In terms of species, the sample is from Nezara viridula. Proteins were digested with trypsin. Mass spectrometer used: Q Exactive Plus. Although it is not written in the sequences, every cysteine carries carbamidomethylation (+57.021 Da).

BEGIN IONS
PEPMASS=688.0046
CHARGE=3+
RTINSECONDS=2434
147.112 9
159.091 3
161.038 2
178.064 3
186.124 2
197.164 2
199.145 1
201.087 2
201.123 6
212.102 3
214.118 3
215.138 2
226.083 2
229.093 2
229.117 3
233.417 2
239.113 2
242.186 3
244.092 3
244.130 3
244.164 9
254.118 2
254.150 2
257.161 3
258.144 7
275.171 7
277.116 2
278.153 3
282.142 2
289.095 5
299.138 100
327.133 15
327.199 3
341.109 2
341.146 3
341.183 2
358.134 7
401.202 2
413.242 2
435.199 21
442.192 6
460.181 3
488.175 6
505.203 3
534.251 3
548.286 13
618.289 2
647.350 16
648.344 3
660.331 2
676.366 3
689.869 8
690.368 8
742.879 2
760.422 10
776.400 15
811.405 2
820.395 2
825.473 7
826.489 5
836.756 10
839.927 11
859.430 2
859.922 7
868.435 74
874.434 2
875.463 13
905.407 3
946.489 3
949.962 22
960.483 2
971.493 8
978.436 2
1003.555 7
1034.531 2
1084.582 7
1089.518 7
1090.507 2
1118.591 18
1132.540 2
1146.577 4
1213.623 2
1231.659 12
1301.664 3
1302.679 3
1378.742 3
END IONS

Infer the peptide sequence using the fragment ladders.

Charge 3+ and m/z 688.0046 put the neutral mass of the precursor at 2060.992 Da.

y series, C-terminal residue first, counted from water plus a proton (19.018):
y1 147.112: +128.094 = K
y2 275.171: +128.059 = Q
y3 435.199: +160.028 = C(+57.02)
y4 548.286: +113.087 = L/I
y5 647.350: +99.064 = V
y6 776.400: +129.050 = E
y7 875.463: +99.063 = V
y8 1003.555: +128.092 = K
y9 1118.591: +115.036 = D
y10 1231.659: +113.068 = L/I
y11 1378.742: +147.083 = F
Mass difference, last y ion to MH+: 683.26 = a gap, not read here

Result: [gap 683.26]FLDKVEVLCQK, incomplete where a mass is shown. Mass does not tell L from I, so L stands for either.

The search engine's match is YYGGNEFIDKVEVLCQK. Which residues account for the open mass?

YYGGNE weighs 683.255, for the gap of 683.26.
Total: 2060.988 Da calculated, 2060.992 Da from the precursor.

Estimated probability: 0.99
Explained peaks: [(147.112, "y1"), (201.123, "ID-CO internal"), (226.083, "NE-H2O internal"), (229.093, "GGN internal"), (229.117, "ID internal"), (244.092, "NE internal"), (244.130, "DK internal"), (257.161, "y2-H2O"), (258.144, "y2-NH3"), (275.171, "y2"), (277.116, "EF internal"), (289.095, "CQ internal"), (299.138, "a2"), (327.133, "b2"), (358.134, "GGNE internal"), (435.199, "y3"), (548.286, "y4"), (647.350, "y5"), (689.869, "y11^2+"), (690.368, "y11^2+ M+1"), (776.400, "y6"), (811.405, "y13^2+"), (839.927, "y14^2+"), (859.430, "y15-H2O^2+"), (859.922, "y15-NH3^2+"), (868.435, "y15^2+"), (875.463, "y7"), (949.962, "y16^2+"), (1003.555, "y8"), (1118.591, "y9"), (1231.659, "y10"), (1378.742, "y11")]